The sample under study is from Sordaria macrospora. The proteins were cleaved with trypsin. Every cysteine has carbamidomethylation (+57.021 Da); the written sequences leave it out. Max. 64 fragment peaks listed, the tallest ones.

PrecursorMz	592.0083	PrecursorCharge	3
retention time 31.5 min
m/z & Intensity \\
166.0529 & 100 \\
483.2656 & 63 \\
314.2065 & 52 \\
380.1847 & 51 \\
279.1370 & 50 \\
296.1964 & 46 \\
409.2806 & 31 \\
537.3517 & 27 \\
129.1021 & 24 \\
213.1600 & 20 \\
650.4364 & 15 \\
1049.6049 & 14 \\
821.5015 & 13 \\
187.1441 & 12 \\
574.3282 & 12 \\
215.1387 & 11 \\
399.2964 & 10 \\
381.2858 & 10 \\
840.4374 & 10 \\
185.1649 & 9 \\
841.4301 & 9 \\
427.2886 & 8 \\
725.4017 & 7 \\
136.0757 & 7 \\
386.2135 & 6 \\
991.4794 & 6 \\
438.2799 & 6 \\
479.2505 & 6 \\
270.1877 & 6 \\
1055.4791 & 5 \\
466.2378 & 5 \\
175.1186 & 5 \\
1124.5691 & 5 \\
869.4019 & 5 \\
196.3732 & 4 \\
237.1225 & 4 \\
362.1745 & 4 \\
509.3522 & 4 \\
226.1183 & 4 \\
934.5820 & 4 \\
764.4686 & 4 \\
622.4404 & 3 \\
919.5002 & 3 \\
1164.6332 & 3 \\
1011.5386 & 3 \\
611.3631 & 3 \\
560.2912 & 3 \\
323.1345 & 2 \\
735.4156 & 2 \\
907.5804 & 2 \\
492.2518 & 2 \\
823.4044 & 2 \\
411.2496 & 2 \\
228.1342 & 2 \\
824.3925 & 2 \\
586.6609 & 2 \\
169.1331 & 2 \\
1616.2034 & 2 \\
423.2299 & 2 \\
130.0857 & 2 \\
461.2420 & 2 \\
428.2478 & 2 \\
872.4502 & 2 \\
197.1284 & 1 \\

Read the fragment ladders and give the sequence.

Since the precursor at m/z 592.0083 has charge 3+, its neutral mass is 1773.003 Da.

Reading the y ions from the C-terminus, with water plus a proton (19.018) as the start:
y1 175.1186: +156.1008 = R
y3 386.2135: +211.0949 = a gap that may be N + P (this step gives no order)
y4 483.2656: +97.0521 = P
y5 611.3631: +128.0975 = K
y6 725.4017: +114.0386 = N
y7 840.4374: +115.0357 = D
y? 1124.5691: +284.1317 = a gap that may be F + H (this step gives no order)
Last y -> MH+ (whole peptide): 649.44 = an unresolved gap

b-ion ladder, read starting at the N-terminus, from a single proton (1.007):
b2 270.1877: +269.1804 = a gap that may be L/I + R (this step gives no order)
b4 438.2799: +168.0922 = a gap that may be A + P (this step gives no order)
b5 537.3517: +99.0718 = V
b6 650.4364: +113.0847 = L/I
b7 764.4686: +114.0322 = N
b8 821.5015: +57.0329 = G
b9 934.5820: +113.0805 = L/I
b10 1049.6049: +115.0229 = D

Partial sequence: [gap 269.1804][gap 168.0922]VLNGLDNKP[gap 211.0949]R. Mass does not tell L from I, so L stands for either.

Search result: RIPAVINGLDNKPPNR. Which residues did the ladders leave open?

269.1804 = RI (calculated 269.185)
168.0922 = PA (calculated 168.090)
211.0949 = PN (calculated 211.096)
Its calculated mass is 1773.001 Da, and the precursor gives 1773.003.

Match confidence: 0.99
Fragment ions: y1 (175.1186); y3 (386.2135); y4 (483.2656); y5 (611.3631); y6 (725.4017); y7 (840.4374); y10 (1124.5691); b2 (270.1877); b4 (438.2799); b5 (537.3517); b6 (650.4364); b7 (764.4686); b8 (821.5015); b8++ (411.2496); b9 (934.5820); b10 (1049.6049); y4-NH3 (466.2378); y7-NH3 (823.4044); a5 (509.3522); a6 (622.4404)